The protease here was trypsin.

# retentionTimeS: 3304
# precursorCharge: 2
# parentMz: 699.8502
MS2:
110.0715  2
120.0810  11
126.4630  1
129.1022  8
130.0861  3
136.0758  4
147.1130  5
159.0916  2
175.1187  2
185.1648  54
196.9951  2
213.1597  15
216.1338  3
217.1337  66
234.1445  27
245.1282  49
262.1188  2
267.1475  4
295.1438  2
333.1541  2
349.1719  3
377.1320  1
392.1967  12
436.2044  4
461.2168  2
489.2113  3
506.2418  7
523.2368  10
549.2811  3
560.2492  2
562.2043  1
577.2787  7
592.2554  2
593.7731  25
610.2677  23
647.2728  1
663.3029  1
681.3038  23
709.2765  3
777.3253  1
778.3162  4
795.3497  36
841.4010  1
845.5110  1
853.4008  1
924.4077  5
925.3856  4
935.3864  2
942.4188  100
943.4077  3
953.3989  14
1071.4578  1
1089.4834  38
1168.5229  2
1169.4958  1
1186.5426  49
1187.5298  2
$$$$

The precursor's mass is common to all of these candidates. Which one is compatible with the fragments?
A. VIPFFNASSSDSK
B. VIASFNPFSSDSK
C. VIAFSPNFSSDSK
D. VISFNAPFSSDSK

Option A: VIPFFNASSSDSK. Matched b and y ions per candidate: 13 for A, 8 for B, 8 for C and 8 for D.

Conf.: 99%
What each peak is: y1 (147.1130); y2 (234.1445); y3 (349.1719); y4 (436.2044); y5 (523.2368); y6 (610.2677); y7 (681.3038); y8 (795.3497); y9 (942.4188); y10 (1089.4834); y11 (1186.5426); y11(2+) (593.7731); b2 (213.1597); y1-18 (129.1022); y1-17 (130.0861); y2-18 (216.1338); y6-18 (592.2554); y8-17 (778.3162); y9-18 (924.4077); y9-17 (925.3856); y11-18 (1168.5229); a2 (185.1648); internal PF-28 (217.1337); internal PF (245.1282); internal FN (262.1188); internal FF-28 (267.1475); internal FF (295.1438); internal FNA (333.1541); internal SSSD (377.1320); internal PFF (392.1967); internal PFFN (506.2418); internal PFFNA (577.2787); imm F (120.0810)